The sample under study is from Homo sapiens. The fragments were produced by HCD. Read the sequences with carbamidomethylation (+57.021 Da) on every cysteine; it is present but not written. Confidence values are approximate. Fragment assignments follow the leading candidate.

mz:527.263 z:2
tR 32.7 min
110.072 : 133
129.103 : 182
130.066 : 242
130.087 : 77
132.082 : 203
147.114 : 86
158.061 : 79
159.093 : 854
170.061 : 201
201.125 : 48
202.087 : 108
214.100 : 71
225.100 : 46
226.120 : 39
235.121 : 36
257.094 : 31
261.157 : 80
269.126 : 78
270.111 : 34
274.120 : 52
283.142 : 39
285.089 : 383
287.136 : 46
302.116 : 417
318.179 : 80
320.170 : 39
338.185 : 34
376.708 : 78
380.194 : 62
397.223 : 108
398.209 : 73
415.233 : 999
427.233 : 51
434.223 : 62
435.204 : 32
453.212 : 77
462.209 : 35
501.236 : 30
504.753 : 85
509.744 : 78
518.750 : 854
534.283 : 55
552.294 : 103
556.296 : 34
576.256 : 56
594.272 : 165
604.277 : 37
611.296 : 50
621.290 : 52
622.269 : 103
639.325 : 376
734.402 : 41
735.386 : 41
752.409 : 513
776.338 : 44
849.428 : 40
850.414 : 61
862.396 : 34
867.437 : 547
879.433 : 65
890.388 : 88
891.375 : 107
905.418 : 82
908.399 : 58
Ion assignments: y_1 +K = 147.11, y_2 +N = 261.16, y_3 +G = 318.18, y_4 +P = 415.23, y_5 +H = 552.29, y_6 +S = 639.33, y_6++ = 320.17, y_7 +I = 752.41, y_7++ = 376.71, y_8 +D = 867.44, y_8++ = 434.22, b_2 +WD = 302.12, y_1-H2O = 129.10, y_1-NH3 = 130.09, y_4-H2O = 397.22, y_4-NH3 = 398.21, y_7-H2O = 734.40, y_7-NH3 = 735.39, y_8-H2O = 849.43, y_8-NH3 = 850.41, b_8-NH3 = 890.39, a_2 = 274.12, parent-NH3++ = 518.75, int IS = 201.13, int SH = 225.10, int HP = 235.12, int PGN = 269.13, int ISH = 338.19, int DISH = 453.21, immonium H = 110.07, immonium W = 159.09
Possible identities:
1) WDISHPGNK	99%
Modifications: none; Theoretical neutral mass: 1052.5039 Da; Backbone bonds with an ion: 8 of 8; Observed mass: 1052.511 Da; Order taken from the database: none